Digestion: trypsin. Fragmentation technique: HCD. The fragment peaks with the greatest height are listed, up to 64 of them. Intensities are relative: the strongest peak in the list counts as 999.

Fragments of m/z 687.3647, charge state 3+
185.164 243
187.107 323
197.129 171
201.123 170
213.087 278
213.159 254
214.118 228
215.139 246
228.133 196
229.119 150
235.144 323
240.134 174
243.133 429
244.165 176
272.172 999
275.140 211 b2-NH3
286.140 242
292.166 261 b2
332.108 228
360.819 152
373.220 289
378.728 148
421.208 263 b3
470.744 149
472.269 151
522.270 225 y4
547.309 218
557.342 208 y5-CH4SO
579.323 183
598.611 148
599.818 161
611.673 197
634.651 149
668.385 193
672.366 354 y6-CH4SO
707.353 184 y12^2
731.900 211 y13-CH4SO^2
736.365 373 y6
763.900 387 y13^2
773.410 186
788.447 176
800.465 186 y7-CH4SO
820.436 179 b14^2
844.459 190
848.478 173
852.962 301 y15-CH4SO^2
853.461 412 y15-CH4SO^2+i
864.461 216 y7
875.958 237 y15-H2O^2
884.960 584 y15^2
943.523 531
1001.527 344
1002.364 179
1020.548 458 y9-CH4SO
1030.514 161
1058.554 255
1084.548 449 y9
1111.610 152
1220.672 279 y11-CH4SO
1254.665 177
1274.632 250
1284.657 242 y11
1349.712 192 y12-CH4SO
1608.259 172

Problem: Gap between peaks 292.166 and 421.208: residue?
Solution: The two peaks differ by 129.042; this matches glutamate (E), residue mass 129.043.

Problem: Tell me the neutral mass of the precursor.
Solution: In daltons, 2059.072, from (m/z − 1.00728) × 3.

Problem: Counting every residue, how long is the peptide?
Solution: Length: 17 residues.

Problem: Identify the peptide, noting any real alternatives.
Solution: YKEILESLGYKDVTM[Oxidation]VR
Probability: 99%

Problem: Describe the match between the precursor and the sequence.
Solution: Against the calculated m/z of 687.3626, the error is +3.1 ppm.